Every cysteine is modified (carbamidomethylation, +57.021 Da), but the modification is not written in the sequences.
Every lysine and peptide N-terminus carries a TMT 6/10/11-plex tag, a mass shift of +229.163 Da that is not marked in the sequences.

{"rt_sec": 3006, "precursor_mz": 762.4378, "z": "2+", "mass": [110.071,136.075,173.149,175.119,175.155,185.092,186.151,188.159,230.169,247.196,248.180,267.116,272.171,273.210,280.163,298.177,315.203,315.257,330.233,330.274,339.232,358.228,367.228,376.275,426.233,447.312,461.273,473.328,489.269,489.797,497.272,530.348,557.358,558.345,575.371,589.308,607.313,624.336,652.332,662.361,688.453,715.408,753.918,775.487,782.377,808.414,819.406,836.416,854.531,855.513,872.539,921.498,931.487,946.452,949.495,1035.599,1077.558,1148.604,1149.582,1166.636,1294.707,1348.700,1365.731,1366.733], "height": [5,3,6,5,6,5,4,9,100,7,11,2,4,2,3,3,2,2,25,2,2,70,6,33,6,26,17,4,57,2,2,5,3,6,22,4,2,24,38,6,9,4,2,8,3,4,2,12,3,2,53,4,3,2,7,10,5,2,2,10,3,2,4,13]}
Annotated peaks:
* 376.275 = y1
* 447.312 = y2
* 575.371 = y3
* 688.453 = y4
* 775.487 = y5
* 872.539 = y6
* 1035.599 = y7
* 1166.636 = y8
* 358.228 = b1
* 489.269 = b2
* 652.332 = b3
* 836.416 = b5
* 949.495 = b6
* 1077.558 = b7
* 1148.604 = b8
* 557.358 = y3-H2O
* 558.345 = y3-NH3
* 854.531 = y6-H2O
* 855.513 = y6-NH3
* 931.487 = b6-H2O
* 330.233 = a1
* 461.273 = a2
* 624.336 = a3
* 753.918 = precursor-NH3^2+
* 185.092 = internal-PS
* 280.163 = internal-PSI-H2O
* 298.177 = internal-PSI
* 426.233 = internal-PSIQ
* 497.272 = internal-PSIQA
* 136.075 = immonium Y
* 230.169 = tag ion
Assignment: QMYPSIQAK (prob. 0.99)
Elemental formula: C63[13C]8H116N14[15N]2O18S
Error: +1.8 ppm
Bonds covered: 8 of 8
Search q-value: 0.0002

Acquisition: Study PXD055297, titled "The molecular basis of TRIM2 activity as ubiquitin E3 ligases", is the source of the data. Species in the dataset: Homo sapiens and Mus musculus. The digestion used trypsin. Dissociation method: HCD.